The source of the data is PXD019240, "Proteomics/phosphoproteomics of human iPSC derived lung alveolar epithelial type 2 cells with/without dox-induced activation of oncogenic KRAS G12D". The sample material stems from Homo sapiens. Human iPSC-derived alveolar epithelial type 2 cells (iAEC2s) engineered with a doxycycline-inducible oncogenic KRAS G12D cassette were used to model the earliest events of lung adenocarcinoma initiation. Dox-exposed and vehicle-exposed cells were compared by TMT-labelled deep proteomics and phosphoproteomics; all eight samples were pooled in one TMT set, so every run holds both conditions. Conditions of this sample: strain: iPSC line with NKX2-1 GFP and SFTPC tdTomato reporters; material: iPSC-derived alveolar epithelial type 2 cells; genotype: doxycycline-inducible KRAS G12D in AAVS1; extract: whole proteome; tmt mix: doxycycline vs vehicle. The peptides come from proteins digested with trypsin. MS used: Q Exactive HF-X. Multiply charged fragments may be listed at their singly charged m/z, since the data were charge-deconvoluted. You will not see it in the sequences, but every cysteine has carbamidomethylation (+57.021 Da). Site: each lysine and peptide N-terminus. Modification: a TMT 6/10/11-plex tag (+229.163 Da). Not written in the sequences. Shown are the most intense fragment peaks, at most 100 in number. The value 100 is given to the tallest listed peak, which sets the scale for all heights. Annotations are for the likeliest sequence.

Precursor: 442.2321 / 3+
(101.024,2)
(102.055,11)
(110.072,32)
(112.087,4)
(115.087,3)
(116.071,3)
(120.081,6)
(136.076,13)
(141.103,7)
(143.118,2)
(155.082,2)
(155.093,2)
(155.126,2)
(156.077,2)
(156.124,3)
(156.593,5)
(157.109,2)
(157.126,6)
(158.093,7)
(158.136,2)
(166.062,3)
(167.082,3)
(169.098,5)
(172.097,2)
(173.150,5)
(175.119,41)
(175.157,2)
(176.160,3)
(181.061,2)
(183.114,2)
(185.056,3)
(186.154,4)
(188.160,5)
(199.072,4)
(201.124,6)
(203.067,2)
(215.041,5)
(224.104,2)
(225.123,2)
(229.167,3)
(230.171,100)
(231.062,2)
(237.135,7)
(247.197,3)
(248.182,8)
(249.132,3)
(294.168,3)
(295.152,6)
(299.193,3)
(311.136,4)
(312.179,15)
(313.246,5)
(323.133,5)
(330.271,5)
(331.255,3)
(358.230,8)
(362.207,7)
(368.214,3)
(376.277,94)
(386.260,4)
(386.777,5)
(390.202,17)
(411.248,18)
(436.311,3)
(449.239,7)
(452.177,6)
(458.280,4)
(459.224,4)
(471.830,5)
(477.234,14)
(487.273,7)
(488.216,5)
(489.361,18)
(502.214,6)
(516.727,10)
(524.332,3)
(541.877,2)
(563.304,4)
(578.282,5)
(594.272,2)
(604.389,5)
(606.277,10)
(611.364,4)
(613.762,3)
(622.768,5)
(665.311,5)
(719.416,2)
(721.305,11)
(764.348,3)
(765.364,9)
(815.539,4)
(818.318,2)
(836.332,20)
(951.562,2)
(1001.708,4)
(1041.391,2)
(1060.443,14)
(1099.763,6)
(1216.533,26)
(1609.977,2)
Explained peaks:
y1 +K: 376.277
y2 +L: 489.361
y3 +D: 604.389
y4 +D: 719.416
b1 +C: 390.202
b2 +S: 477.234
b3 +E: 606.277
b4 +D: 721.305
b5 +D: 836.332
b2-H2O: 459.224
b5-H2O: 818.318
a1: 362.207
a2: 449.239
a3: 578.282
Imm-E: 102.055
cleaved tag: 230.171
Peptide: CSEDDLK
ID confidence: 99%
Calculated monoisotopic mass: 1323.6746 Da
Error: -0.1 ppm
Explained intensity: 41%
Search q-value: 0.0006
Protein: RNA-binding protein 28 (RBM28, Q9NW13)
Protein positions: 125-131
Order not shown by the fragments: none